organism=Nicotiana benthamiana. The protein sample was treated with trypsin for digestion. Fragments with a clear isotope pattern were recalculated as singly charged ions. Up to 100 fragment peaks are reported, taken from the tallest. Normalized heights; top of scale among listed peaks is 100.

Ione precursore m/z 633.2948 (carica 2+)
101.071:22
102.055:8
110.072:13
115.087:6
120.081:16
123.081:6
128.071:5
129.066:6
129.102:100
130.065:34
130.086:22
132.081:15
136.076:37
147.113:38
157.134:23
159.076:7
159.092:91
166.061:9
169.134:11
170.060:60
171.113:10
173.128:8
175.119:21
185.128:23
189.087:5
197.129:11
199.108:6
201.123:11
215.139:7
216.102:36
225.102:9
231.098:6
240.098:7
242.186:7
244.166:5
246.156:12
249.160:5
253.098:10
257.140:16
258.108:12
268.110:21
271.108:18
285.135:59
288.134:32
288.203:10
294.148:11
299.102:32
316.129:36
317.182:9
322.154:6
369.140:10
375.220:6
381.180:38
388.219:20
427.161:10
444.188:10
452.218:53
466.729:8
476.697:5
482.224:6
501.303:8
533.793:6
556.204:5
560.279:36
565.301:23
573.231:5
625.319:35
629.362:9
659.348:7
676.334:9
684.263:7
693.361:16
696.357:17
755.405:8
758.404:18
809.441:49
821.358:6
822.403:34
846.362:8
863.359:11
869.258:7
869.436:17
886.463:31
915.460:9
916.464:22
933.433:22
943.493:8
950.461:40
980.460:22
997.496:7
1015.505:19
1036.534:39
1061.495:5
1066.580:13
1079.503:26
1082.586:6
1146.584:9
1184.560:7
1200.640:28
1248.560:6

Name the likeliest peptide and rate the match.
WEQEQIASM[Oxidation]K
Confidence in the match: 99%
Next best: none close

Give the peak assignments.
147.113 y1 | 294.148 y2 | 381.180 y3 | 452.218 y4 | 565.301 y5 | 693.361 y6 | 822.403 y7 | 950.461 y8 | 1079.503 y9 | 316.129 b2 | 444.188 b3 | 573.231 b4 | 129.102 y1-H2O | 130.086 y1-NH3 | 317.182 y3-CH4SO | 388.219 y4-CH4SO | 501.303 y5-CH4SO | 629.362 y6-CH4SO | 676.334 y6-NH3 | 758.404 y7-CH4SO | 886.463 y8-CH4SO | 933.433 y8-NH3 | 466.729 y8-H2O++ | 1015.505 y9-CH4SO | 1061.495 y9-H2O | 427.161 b3-NH3 | 556.204 b4-NH3 | 684.263 b5-NH3 | 288.134 a2 | 101.071 Imm-Q | 102.055 Imm-E | 159.092 Imm-W